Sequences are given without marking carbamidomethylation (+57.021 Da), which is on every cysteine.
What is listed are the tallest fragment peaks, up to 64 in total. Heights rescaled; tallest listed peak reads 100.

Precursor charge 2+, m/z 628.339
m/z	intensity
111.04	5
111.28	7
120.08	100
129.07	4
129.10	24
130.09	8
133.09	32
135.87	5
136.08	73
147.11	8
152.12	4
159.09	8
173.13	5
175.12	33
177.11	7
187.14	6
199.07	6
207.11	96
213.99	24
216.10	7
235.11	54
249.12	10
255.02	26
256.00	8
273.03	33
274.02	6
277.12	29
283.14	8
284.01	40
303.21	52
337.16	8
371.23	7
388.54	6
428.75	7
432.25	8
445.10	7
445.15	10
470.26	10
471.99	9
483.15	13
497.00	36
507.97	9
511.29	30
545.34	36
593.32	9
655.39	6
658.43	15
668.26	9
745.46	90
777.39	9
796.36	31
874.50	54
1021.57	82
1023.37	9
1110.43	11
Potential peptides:
* AYFESLLEKR [99%]
Modifications: none
Calculated monoisotopic mass: 1254.6608 Da
Protein: Sperm surface protein Sp17 (SPA17, Q15506)
Species: Homo sapiens
Annotation: 175.12 y1 +R | 303.21 y2 +K | 432.25 y3 +E | 545.34 y4 +L | 658.43 y5 +L | 745.46 y6 +S | 874.50 y7 +E | 1021.57 y8 +F | 511.29 y8^2 | 235.11 b2 +AY | 428.75 y7-18^2 | 207.11 a2 | 249.12 int FE-28 | 277.12 int FE | 371.23 int LEK | 120.08 immonium F | 136.08 immonium Y

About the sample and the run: The sample material stems from Homo sapiens. Fragmented using HCD.